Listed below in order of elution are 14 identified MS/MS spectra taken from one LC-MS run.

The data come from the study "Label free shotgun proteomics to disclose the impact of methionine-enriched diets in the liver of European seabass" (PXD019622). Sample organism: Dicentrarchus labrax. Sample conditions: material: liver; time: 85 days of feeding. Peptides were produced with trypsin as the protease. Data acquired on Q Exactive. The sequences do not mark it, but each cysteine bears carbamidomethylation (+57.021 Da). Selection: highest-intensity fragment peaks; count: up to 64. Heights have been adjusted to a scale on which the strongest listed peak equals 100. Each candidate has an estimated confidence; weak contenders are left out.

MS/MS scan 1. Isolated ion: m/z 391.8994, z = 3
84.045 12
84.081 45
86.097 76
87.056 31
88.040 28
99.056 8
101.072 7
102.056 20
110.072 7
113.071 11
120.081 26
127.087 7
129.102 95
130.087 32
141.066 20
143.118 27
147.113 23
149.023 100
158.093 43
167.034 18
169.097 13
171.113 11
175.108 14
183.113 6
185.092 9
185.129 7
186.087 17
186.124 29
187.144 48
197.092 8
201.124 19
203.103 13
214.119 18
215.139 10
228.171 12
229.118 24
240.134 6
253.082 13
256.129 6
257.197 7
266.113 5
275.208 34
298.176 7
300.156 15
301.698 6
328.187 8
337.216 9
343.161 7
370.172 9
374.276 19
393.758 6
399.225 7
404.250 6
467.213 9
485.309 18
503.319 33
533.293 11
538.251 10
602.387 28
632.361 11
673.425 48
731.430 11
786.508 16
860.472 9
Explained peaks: [(147.113, "y_1"), (275.208, "y_2"), (374.276, "y_3"), (503.319, "y_4"), (602.387, "y_5"), (301.698, "y_5²⁺"), (673.425, "y_6"), (337.216, "y_6²⁺"), (786.508, "y_7"), (393.758, "y_7²⁺"), (186.087, "b_2"), (129.102, "y_1-H2O"), (130.087, "y_1-NH3"), (257.197, "y_2-H2O"), (485.309, "y_4-H2O"), (370.172, "b_4-H2O"), (87.056, "a_1"), (158.093, "a_2"), (300.156, "int(AVE)"), (328.187, "int(VEV)"), (399.225, "int(AVEV)"), (84.045, "immonium E-H2O"), (84.081, "immonium K-NH3"), (86.097, "immonium L/I"), (102.056, "immonium E")]
Plausible peptides:
1) NATTIAVEVKK (prob. 99%)
Formula: C51H92N14O17
Monoisotopic mass: 1172.6765 Da
Bond coverage: 8 of 10
Precursor neutral mass: 1172.676 Da
Stretches of unproven order: N1-A2

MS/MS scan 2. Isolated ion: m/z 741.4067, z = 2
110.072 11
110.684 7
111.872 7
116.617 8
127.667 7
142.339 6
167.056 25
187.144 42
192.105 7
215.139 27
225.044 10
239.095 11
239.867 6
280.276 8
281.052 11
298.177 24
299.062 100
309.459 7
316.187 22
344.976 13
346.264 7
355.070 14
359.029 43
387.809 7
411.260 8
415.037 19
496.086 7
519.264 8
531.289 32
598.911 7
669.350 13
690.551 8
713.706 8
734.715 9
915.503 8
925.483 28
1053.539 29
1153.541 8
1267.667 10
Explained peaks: [(531.289, "y_5"), (925.483, "y_9"), (1053.539, "y_10"), (1267.667, "y_12"), (215.139, "b_2"), (316.187, "b_3"), (298.177, "b_3-H2O"), (411.260, "b_4-H2O"), (187.144, "a_2"), (110.072, "immonium H")]
Plausible peptides:
1) TITIQGTVHPSATR (prob. 90%)
Formula: C63H108N20O21
Monoisotopic mass: 1480.7998 Da
Bond coverage: 5 of 13
Precursor neutral mass: 1480.799 Da
Stretches of unproven order: T1-I2, G6-H9, P10-R14

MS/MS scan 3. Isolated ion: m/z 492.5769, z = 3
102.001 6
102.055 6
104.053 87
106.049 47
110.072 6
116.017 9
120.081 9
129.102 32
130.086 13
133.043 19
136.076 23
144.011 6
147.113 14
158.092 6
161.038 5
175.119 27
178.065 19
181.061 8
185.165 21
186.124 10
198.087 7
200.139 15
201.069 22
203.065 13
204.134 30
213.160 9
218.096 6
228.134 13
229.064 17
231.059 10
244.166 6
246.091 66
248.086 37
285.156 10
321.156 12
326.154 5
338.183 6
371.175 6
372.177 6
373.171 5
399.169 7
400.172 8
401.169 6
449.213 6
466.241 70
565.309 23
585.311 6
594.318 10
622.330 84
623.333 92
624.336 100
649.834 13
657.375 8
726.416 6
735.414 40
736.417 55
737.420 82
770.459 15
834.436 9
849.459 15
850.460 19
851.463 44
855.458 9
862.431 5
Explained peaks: [(147.113, "y_1"), (204.134, "y_2"), (594.318, "y_10²⁺"), (129.102, "y_1-H2O"), (130.086, "y_1-NH3"), (186.124, "y_2-H2O"), (585.311, "y_10-H2O²⁺"), (649.834, "y_11-NH3²⁺"), (133.043, "a_1"), (102.055, "immonium E")]
Plausible peptides:
1) CQEEIDRVLEGK (prob. 90%)
Formula: C60H102N18O23S
Monoisotopic mass: 1474.7086 Da
Bond coverage: 3 of 11
Precursor neutral mass: 1474.709 Da
Stretches of unproven order: C1-Q2, E3-E10

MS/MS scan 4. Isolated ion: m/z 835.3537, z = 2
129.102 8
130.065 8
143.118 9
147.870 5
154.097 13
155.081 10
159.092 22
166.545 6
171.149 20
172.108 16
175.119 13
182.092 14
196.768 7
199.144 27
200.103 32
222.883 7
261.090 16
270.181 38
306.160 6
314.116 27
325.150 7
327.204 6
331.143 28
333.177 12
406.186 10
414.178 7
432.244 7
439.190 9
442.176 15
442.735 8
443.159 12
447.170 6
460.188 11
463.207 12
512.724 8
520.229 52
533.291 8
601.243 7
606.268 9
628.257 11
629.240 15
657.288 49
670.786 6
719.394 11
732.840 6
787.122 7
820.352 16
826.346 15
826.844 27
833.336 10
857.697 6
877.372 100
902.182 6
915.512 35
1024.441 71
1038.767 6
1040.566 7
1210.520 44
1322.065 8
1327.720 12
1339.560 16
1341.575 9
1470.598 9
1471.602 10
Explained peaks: [(175.119, "y_1"), (406.186, "y_3"), (463.207, "y_4"), (520.229, "y_5"), (657.288, "y_6"), (820.352, "y_7"), (877.372, "y_8"), (439.190, "y_8²⁺"), (1024.441, "y_9"), (512.724, "y_9²⁺"), (1210.520, "y_10"), (1339.560, "y_11"), (1470.598, "y_12"), (200.103, "b_2"), (331.143, "b_3"), (460.188, "b_4"), (182.092, "b_2-H2O"), (314.116, "b_3-NH3"), (442.176, "b_4-H2O"), (443.159, "b_4-NH3"), (628.257, "b_5-H2O"), (629.240, "b_5-NH3"), (172.108, "a_2"), (826.346, "parent-H2O²⁺"), (826.844, "parent-NH3²⁺"), (261.090, "int(ME)"), (447.170, "int(MEW)"), (159.092, "immonium W"), (1471.602, "y_12+i")]
Plausible peptides:
1) QAMEWFGYHGGACR (prob. 99%)
Formula: C73H100N22O20S2
Monoisotopic mass: 1668.6926 Da
Bond coverage: 11 of 13
Precursor neutral mass: 1668.693 Da
Stretches of unproven order: Q1-A2, A12-C13

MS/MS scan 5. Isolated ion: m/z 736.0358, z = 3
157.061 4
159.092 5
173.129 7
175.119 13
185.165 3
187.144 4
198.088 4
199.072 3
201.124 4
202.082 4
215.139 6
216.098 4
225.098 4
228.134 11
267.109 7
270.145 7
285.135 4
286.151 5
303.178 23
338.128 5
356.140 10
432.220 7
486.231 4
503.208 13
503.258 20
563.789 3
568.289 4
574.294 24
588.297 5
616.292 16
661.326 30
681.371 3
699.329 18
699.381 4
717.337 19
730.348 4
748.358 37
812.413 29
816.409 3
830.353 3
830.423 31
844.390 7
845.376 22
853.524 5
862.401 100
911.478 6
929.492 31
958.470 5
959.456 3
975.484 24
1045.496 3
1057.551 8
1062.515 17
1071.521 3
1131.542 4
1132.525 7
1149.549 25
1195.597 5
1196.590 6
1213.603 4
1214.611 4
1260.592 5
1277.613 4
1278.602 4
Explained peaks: [(175.119, "y_1"), (303.178, "y_2"), (432.220, "y_3"), (503.258, "y_4"), (574.294, "y_5"), (661.326, "y_6"), (748.358, "y_7"), (862.401, "y_8"), (975.484, "y_9"), (1062.515, "y_10"), (1149.549, "y_11"), (1277.613, "y_12"), (356.140, "b_3"), (503.208, "b_4"), (616.292, "b_5"), (717.337, "b_6"), (830.423, "b_7"), (929.492, "b_8"), (1057.551, "b_9"), (286.151, "y_2-NH3"), (486.231, "y_4-NH3"), (844.390, "y_8-H2O"), (845.376, "y_8-NH3"), (1045.496, "y_10-NH3"), (1131.542, "y_11-H2O"), (1132.525, "y_11-NH3"), (1260.592, "y_12-NH3"), (338.128, "b_3-H2O"), (699.329, "b_6-H2O"), (812.413, "b_7-H2O"), (911.478, "b_8-H2O"), (563.789, "b_10-H2O²⁺"), (1213.603, "b_11-H2O"), (588.297, "a_5"), (173.129, "int(SI-CO)"), (187.144, "int(LT-CO)"), (198.088, "int(QS-H2O)"), (201.124, "int(SI)"), (202.082, "int(NS)"), (215.139, "int(LT)"), (216.098, "int(QS)"), (225.098, "int(SH)"), (228.134, "int(VQ)"), (285.135, "int(HF)"), (1214.611, "b_11-H2O+i")]
Plausible peptides:
1) MSHFLTLVQSSINSSAAEQR (prob. 99%)
Formula: C93H152N28O32S
Monoisotopic mass: 2205.0848 Da
Bond coverage: 17 of 19
Precursor neutral mass: 2205.086 Da
Stretches of unproven order: M1-H3

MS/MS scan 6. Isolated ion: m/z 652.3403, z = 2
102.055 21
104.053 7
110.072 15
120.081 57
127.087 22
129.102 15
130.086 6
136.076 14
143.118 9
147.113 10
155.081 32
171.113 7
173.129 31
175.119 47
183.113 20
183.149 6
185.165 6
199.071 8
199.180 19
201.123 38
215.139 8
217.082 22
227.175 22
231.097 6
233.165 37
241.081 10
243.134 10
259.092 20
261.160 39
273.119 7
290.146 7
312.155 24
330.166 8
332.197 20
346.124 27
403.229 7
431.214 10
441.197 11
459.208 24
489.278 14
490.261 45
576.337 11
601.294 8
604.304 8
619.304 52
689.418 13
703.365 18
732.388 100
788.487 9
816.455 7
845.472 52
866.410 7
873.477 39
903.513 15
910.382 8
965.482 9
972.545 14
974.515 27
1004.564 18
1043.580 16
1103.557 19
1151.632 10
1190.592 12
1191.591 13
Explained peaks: [(175.119, "y_1"), (290.146, "y_2"), (403.229, "y_3"), (490.261, "y_4"), (619.304, "y_5"), (732.388, "y_6"), (845.472, "y_7"), (974.515, "y_8"), (1103.557, "y_9"), (1190.592, "y_10"), (201.123, "b_2"), (330.166, "b_3"), (459.208, "b_4"), (273.119, "y_2-NH3"), (601.294, "y_5-H2O"), (183.113, "b_2-H2O"), (312.155, "b_3-H2O"), (441.197, "b_4-H2O"), (173.129, "a_2"), (431.214, "a_4"), (199.071, "int(SE-H2O)"), (199.180, "int(IL-CO)"), (215.139, "int(EI-CO)"), (217.082, "int(SE)"), (227.175, "int(IL)"), (231.097, "int(EE-CO)"), (241.081, "int(EE-H2O)"), (243.134, "int(EI)"), (259.092, "int(EE)"), (346.124, "int(SEE)"), (102.055, "immonium E"), (1191.591, "y_10+i")]
Plausible peptides:
1) LSEEILESLDR (prob. 99%)
Formula: C55H94N14O22
Monoisotopic mass: 1302.6667 Da
Bond coverage: 10 of 10
Precursor neutral mass: 1302.666 Da
Stretches of unproven order: none
Likely also present: FLAVGLVDNTVR/2 at m/z 652.37, with b_2 261.160, b_3 332.197, y_4 489.278, y_5 604.304, y_7 816.455, y_8 873.477, y_9 972.545, y_10 1043.580

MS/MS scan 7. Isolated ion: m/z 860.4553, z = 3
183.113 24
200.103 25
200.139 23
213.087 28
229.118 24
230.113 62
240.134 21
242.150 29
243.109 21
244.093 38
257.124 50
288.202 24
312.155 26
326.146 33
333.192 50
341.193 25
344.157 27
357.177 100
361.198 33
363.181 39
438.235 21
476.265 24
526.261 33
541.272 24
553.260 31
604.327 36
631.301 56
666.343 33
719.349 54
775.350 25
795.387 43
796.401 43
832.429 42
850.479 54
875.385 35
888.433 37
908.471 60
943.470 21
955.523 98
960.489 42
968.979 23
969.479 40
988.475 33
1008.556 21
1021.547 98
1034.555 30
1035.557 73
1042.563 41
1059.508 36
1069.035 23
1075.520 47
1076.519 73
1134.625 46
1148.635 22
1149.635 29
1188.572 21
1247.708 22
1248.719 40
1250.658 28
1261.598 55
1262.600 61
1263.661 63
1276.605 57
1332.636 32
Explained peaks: [(341.193, "y_3"), (541.272, "y_5"), (850.479, "y_8"), (1021.547, "y_10"), (1134.625, "y_11"), (1247.708, "y_12"), (775.350, "b_7"), (888.433, "b_8"), (1076.519, "b_10"), (1261.598, "b_12"), (631.301, "b_12²⁺"), (1332.636, "b_13"), (257.124, "int(NAA)"), (1262.600, "b_12+i")]
Plausible peptides:
1) HFATFGNLSTNAAILGNPLVAEHGK (prob. 90%)
Formula: C116H179N33O34
Monoisotopic mass: 2578.3292 Da
Bond coverage: 10 of 24
Precursor neutral mass: 2578.344 Da
Stretches of unproven order: H1-N7, S9-T10, N11-A12, G16-N17, P18-V20, A21-E22, H23-K25
Likely also present: YTEHSTVGLAQQWDQLDQLGMR/3 at m/z 859.41, with y_3 363.181, y_4 476.265, y_5 604.327, y_6 719.349, y_7 832.429, b_8 875.385, y_8 960.489, b_9 988.475, b_10 1059.508, y_9 1075.520

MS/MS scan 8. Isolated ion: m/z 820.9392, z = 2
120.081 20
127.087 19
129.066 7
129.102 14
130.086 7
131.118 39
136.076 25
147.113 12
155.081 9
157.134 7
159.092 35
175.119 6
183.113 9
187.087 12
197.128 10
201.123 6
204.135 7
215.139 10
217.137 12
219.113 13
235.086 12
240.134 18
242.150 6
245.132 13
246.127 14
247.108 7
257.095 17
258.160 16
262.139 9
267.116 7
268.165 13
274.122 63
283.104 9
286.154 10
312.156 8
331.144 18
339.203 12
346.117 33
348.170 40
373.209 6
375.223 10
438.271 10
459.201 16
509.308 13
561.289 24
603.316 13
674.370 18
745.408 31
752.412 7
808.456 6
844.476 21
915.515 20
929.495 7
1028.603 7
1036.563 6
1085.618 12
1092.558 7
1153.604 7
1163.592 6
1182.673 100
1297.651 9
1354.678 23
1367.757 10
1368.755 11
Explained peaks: [(147.113, "y_1"), (262.139, "y_2"), (375.223, "y_3"), (561.289, "y_5"), (674.370, "y_6"), (745.408, "y_7"), (844.476, "y_8"), (915.515, "y_9"), (1028.603, "y_10"), (1085.618, "y_11"), (1182.673, "y_12"), (1367.757, "y_14"), (274.122, "b_2"), (331.144, "b_3"), (459.201, "b_4"), (129.102, "y_1-H2O"), (130.086, "y_1-NH3"), (246.127, "a_2"), (242.150, "int(GLA)"), (268.165, "int(PGL)"), (339.203, "int(PGLA)"), (346.117, "int(CGQ)"), (438.271, "int(PGLAV)"), (509.308, "int(PGLAVA)"), (1368.755, "y_14+i")]
Plausible peptides:
1) LCGQPGLAVALGELDK (prob. 99%)
Formula: C71H121N19O23S
Monoisotopic mass: 1639.8603 Da
Bond coverage: 13 of 15
Precursor neutral mass: 1639.864 Da
Stretches of unproven order: L1-C2, G12-E13
Likely also present: EISFAYEVLTNPEK/2 at m/z 820.41, with y_3 373.209, y_8 929.495, y_9 1092.558, y_10 1163.592

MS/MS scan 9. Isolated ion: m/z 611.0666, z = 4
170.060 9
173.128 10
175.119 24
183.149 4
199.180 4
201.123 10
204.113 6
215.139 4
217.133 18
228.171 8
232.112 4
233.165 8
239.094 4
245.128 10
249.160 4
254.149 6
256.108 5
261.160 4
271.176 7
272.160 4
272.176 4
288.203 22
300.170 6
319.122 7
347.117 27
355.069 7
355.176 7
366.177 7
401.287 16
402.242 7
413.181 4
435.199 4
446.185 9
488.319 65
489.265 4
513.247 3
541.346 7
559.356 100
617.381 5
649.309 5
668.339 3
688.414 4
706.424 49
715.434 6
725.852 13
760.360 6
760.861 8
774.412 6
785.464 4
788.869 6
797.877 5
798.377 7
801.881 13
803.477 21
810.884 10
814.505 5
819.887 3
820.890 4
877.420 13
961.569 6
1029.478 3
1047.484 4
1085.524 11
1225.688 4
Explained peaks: [(175.119, "y_1"), (288.203, "y_2"), (401.287, "y_3"), (488.319, "y_4"), (559.356, "y_5"), (706.424, "y_6"), (803.477, "y_7"), (402.242, "y_7²⁺"), (347.117, "b_2"), (446.185, "b_3"), (1085.524, "b_8"), (668.339, "b_10²⁺"), (725.852, "b_11²⁺"), (513.247, "b_12³⁺"), (819.887, "b_13²⁺"), (271.176, "y_2-NH3"), (541.346, "y_5-H2O"), (688.414, "y_6-H2O"), (785.464, "y_7-H2O"), (760.360, "b_12-H2O²⁺"), (810.884, "b_13-H2O²⁺"), (319.122, "a_2"), (173.128, "int(SL-CO)"), (201.123, "int(SL)"), (217.133, "int(PF-CO)"), (228.171, "int(VK)"), (245.128, "int(PF)"), (254.149, "int(ASL-H2O)"), (272.160, "int(ASL)"), (366.177, "int(HLD)"), (413.181, "int(PEW)"), (649.309, "int(PEWVH)"), (760.861, "b_12-H2O²⁺+i")]
Plausible peptides:
1) WCVKPEWVHLDSTPFASLLR (prob. 99%)
Formula: C114H169N29O29S
Monoisotopic mass: 2440.2362 Da
Bond coverage: 13 of 19
Precursor neutral mass: 2440.237 Da
Stretches of unproven order: W1-C2, K4-V8, H9-L10

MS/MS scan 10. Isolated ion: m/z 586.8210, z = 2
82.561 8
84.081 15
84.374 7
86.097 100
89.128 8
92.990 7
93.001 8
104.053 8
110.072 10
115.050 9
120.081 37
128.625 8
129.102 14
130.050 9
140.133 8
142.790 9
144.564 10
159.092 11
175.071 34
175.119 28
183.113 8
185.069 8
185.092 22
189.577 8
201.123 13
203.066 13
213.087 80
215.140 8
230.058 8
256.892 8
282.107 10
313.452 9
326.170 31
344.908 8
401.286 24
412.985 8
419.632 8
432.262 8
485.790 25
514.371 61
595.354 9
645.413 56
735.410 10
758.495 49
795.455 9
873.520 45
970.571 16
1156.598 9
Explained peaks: [(175.119, "y_1"), (401.286, "y_3"), (514.371, "y_4"), (645.413, "y_5"), (758.495, "y_6"), (873.520, "y_7"), (970.571, "y_8"), (485.790, "y_8²⁺"), (203.066, "b_2"), (282.107, "b_3-H2O"), (175.071, "a_2"), (185.092, "int(SP)"), (213.087, "int(PD)"), (326.170, "int(PDL)"), (86.097, "immonium L/I"), (104.053, "immonium M")]
Plausible peptides:
1) DSPDLMLLLR (prob. 99%)
Formula: C51H89N13O16S
Monoisotopic mass: 1171.6271 Da
Bond coverage: 7 of 9
Precursor neutral mass: 1171.627 Da
Stretches of unproven order: D1-S2

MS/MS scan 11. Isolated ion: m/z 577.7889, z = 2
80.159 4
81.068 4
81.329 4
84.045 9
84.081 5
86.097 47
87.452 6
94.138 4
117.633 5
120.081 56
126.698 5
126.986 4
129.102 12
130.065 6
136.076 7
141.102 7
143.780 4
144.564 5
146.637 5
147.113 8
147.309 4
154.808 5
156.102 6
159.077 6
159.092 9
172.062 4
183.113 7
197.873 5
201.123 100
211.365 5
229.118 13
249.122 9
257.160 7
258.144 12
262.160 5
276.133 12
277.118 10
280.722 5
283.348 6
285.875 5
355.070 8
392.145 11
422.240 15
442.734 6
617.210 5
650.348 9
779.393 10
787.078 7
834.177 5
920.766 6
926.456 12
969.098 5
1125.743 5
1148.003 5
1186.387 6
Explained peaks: [(147.113, "y_1"), (422.240, "y_3"), (650.348, "y_5"), (779.393, "y_6"), (926.456, "y_7"), (229.118, "b_2"), (129.102, "y_1-H2O"), (257.160, "y_2-H2O"), (258.144, "y_2-NH3"), (201.123, "a_2"), (249.122, "int(FE-CO)"), (276.133, "int(FQ)"), (277.118, "int(FE)"), (392.145, "int(FED)"), (84.045, "immonium E-H2O"), (84.081, "immonium K-NH3"), (86.097, "immonium L/I"), (120.081, "immonium F")]
Plausible peptides:
1) DIFEDIFQK (prob. 99%)
Formula: C54H79N11O17
Monoisotopic mass: 1153.5655 Da
Bond coverage: 5 of 8
Precursor neutral mass: 1153.563 Da
Stretches of unproven order: D1-I2, D5-I6, F7-Q8

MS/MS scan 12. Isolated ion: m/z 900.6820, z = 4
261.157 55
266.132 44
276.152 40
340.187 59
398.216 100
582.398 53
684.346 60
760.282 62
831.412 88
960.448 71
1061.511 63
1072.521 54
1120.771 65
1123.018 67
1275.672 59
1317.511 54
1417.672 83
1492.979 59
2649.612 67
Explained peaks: [(261.157, "y_2"), (398.216, "y_3"), (684.346, "y_6"), (831.412, "y_7"), (960.448, "y_8"), (1061.511, "y_9"), (1417.672, "y_12"), (1123.018, "y_19²⁺"), (1072.521, "b_10"), (340.187, "int(LPE)")]
Plausible peptides:
1) TGEDEELKGLLGLPEEETELENLTEFNTAHNK (prob. 90%)
Formula: C154H243N39O60
Monoisotopic mass: 3598.7162 Da
Bond coverage: 9 of 31
Precursor neutral mass: 3598.699 Da
Stretches of unproven order: T1-L10, L11-L13, P14-L20, E21-L23, N27-A29, N31-K32

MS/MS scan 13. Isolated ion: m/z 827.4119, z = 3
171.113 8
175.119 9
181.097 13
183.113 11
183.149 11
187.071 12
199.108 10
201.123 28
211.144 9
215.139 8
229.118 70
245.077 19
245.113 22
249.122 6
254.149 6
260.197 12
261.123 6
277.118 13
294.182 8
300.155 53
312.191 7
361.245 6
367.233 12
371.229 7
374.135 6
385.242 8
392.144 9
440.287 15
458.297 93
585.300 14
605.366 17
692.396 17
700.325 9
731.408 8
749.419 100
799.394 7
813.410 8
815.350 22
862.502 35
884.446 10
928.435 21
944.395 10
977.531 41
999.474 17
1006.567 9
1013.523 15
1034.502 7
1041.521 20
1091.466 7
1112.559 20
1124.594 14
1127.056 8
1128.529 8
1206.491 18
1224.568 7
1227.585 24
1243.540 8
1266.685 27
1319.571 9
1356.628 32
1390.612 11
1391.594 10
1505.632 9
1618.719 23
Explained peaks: [(260.197, "y_2"), (361.245, "y_3"), (458.297, "y_4"), (605.366, "y_5"), (692.396, "y_6"), (749.419, "y_7"), (862.502, "y_8"), (977.531, "y_9"), (1124.594, "y_10"), (1034.502, "y_18²⁺"), (229.118, "b_2"), (300.155, "b_3"), (799.394, "b_7"), (928.435, "b_8"), (1041.521, "b_9"), (1112.559, "b_10"), (1227.585, "b_11"), (1356.628, "b_12"), (1618.719, "b_14"), (440.287, "y_4-H2O"), (294.182, "y_5-H2O²⁺"), (731.408, "y_7-H2O"), (201.123, "a_2"), (1013.523, "a_9"), (171.113, "int(IG)"), (181.097, "int(PT-H2O)"), (187.071, "int(DA)"), (199.108, "int(PT)"), (215.139, "int(TL)"), (245.077, "int(DE)"), (249.122, "int(EF-CO)"), (277.118, "int(EF)"), (312.191, "int(PTL)"), (374.135, "int(DEF-H2O)"), (392.144, "int(DEF)")]
Plausible peptides:
1) LDAIDDRELADEFDIGSFPTLK (prob. 99%)
Formula: C110H170N26O39
Monoisotopic mass: 2479.2118 Da
Bond coverage: 17 of 21
Precursor neutral mass: 2479.214 Da
Stretches of unproven order: L1-D2, D5-R7, L21-K22

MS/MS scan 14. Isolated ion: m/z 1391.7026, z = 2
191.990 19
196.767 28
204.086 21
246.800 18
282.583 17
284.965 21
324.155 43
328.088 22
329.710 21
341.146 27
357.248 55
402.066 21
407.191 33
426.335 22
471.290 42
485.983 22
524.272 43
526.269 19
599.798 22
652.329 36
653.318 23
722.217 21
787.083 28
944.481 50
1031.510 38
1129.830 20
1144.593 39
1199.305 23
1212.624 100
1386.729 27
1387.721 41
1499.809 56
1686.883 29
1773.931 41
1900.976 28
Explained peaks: [(357.248, "y_3"), (471.290, "y_4"), (944.481, "y_8"), (1031.510, "y_9"), (1144.593, "y_10"), (1386.729, "y_12"), (1499.809, "y_13"), (1900.976, "y_16"), (1212.624, "y_21²⁺"), (341.146, "b_3-H2O"), (324.155, "int(PPE)"), (524.272, "int(PPETV)"), (652.329, "int(PPETVQ)"), (1387.721, "y_12+i")]
Plausible peptides:
1) ETQPPETVQSWIELLSGETWNPLK (prob. 90%)
Formula: C126H192N30O41
Monoisotopic mass: 2781.3861 Da
Bond coverage: 9 of 23
Precursor neutral mass: 2781.391 Da
Stretches of unproven order: E1-Q3, P4-V8, Q9-W11, E13-L14, G17-W20, P22-K24